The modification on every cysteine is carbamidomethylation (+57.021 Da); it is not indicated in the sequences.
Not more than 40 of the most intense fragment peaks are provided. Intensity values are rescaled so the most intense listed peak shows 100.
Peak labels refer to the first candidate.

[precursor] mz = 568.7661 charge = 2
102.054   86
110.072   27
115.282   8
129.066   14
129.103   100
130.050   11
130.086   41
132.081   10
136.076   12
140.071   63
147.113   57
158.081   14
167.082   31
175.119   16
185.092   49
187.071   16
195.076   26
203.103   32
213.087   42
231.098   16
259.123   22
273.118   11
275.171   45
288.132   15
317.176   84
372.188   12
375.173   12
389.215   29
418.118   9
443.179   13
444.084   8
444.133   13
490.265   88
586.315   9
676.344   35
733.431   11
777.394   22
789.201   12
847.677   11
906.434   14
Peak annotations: 129.103 y1-H2O | 490.265 y5 | 102.054 a1 | 147.113 y1 | 275.171 y3 | 213.087 b2-H2O | 130.086 y1-NH3 | 676.344 y6 | 203.103 a2 | 389.215 y4 | 777.394 y7 | 231.098 b2 | 288.132 internal-TW | 129.066 internal-GA | 906.434 y8 | 443.179 b4-H2O | 372.188 y4-NH3 | 273.118 internal-TNG
Leading candidate: ETETWTNGAK 99%
Modified residues: none | Molecular formula: C48H73N13O19 | Theoretical neutral mass: 1135.5146 Da | Precursor error: +2.7 ppm | Explained intensity: 58% | Backbone bonds with an ion: 7 of 9 | Source protein: DUF5640 domain-containing protein (HMPREF9195_00540, A0AA87TFS2)

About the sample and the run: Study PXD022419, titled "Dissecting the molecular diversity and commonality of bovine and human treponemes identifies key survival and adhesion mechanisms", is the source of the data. The sample: material: cell pellet. The peptides result from digestion with trypsin. Data were collected on Q Exactive.